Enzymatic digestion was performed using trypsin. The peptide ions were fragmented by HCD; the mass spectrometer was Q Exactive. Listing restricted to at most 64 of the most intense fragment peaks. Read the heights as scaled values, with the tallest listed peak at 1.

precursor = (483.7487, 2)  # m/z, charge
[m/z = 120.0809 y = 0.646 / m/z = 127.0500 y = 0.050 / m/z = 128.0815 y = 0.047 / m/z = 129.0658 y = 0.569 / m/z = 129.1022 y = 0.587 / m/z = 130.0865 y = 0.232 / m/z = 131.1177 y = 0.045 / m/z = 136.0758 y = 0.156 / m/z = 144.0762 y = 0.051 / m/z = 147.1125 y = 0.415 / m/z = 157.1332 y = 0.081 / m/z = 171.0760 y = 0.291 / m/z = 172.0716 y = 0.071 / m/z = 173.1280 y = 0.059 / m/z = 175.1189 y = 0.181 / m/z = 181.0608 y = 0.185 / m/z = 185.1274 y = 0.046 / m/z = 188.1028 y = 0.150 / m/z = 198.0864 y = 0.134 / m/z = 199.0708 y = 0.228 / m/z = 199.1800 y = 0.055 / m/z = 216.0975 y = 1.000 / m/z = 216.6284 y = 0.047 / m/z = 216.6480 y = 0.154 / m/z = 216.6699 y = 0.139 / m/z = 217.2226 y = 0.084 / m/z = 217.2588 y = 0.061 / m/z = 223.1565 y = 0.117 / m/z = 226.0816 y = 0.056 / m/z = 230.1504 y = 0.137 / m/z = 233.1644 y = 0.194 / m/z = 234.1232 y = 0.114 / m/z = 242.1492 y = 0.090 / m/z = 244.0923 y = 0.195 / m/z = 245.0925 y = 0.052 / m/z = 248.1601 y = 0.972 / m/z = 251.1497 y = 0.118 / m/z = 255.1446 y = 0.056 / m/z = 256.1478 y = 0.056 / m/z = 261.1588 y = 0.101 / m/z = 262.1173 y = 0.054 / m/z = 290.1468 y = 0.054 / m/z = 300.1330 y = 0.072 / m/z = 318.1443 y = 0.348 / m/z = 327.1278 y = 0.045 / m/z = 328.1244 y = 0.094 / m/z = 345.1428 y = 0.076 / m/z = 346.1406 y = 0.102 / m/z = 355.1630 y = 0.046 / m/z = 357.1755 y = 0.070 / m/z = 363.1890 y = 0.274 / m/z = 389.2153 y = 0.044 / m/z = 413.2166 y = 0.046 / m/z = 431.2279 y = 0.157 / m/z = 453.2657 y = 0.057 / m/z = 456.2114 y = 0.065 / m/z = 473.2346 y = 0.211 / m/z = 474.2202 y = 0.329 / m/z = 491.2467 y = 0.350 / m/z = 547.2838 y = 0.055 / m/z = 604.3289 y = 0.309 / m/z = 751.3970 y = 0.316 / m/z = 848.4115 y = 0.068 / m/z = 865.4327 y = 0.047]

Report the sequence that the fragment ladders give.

From precursor m/z 483.7487 and charge 2+, the neutral mass comes to 965.483 Da.

y fragments, read from the C-terminus, starting with one water and one proton (19.018):
y1 147.1125: +128.0947 = K
y2 248.1601: +101.0476 = T
y3 363.1890: +115.0289 = D
y4 491.2467: +128.0577 = Q
y5 604.3289: +113.0822 = L/I
y6 751.3970: +147.0681 = F
y7 865.4327: +114.0357 = N
Step from the last y ion to MH+: 101.06 = T

The match is the peptide TNFLQDTK. Its calculated mass is 965.482 Da. Caveat: nothing in these steps tells L from I.

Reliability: 0.99
Annotation: 120.0809: imm(F), 129.1022: y1-H2O, 130.0865: y1-NH3, 147.1125: y1, 188.1028: a2, 198.0864: b2-H2O, 199.0708: b2-NH3, 216.0975: b2, 230.1504: y2-H2O, 233.1644: int(FL-CO), 234.1232: int(NF-CO), 242.1492: int(LQ), 244.0923: int(QD), 248.1601: y2, 261.1588: int(FL), 262.1173: int(NF), 327.1278: int(QDT-H2O), 345.1428: int(QDT), 346.1406: b3-NH3, 357.1755: int(LQD), 363.1890: y3, 389.2153: int(FLQ), 473.2346: y4-H2O, 474.2202: y4-NH3, 491.2467: y4, 604.3289: y5, 751.3970: y6, 848.4115: y7-NH3, 865.4327: y7